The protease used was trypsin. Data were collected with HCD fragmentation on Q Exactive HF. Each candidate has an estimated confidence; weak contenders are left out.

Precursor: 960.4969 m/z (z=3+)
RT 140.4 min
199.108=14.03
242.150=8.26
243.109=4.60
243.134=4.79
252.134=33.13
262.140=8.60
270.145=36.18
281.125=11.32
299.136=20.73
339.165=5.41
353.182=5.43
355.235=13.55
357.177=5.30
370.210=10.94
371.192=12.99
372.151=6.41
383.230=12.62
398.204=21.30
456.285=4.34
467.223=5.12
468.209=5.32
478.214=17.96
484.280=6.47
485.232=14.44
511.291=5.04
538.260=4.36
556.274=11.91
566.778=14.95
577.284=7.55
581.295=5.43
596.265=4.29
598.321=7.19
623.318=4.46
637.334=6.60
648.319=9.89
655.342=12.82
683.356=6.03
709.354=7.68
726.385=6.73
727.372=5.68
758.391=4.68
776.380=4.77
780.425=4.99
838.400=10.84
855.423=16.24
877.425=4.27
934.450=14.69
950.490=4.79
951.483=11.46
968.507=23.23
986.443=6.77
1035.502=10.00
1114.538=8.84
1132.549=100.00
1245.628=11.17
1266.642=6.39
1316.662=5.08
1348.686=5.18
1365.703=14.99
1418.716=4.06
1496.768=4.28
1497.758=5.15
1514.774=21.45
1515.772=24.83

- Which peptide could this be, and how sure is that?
  AGIELNQELPSNVPTALPTGTQAVSEDK - confident, 99%

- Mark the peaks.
  y2: 262.140
y4: 478.214
y5: 577.284
y6: 648.319
y7: 776.380
y8: 877.425
y9: 934.450
y10: 1035.502
y11: 1132.549
y11++: 566.778
y12: 1245.628
y12++: 623.318
y13: 1316.662
y14++: 709.354
y15: 1514.774
b3: 242.150
b4: 371.192
b5: 484.280
b6: 598.321
b7: 726.385
b8: 855.423
b9: 968.507
b12: 1266.642
b13: 1365.703
y11-H2O: 1114.538
y15-H2O: 1496.768
y15-NH3: 1497.758
b4-H2O: 353.182
b6-NH3: 581.295
b8-NH3: 838.400
b9-H2O: 950.490
b9-NH3: 951.483
b13-NH3: 1348.686
a5: 456.285
int PT: 199.108
int NQ: 243.109
int IE: 243.134
int PTA-H2O: 252.134
int PTA: 270.145
int PSN-H2O: 281.125
int PSN: 299.136
int ELN-H2O: 339.165
int ELN: 357.177
int NQE: 372.151
int PTAL: 383.230
int PSNV: 398.204
int ELNQ: 485.232
int PTGTQA: 556.274
y15 13C: 1515.772

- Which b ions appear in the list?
  b3, b4, b5, b6, b7, b8, b9, b12 and b13.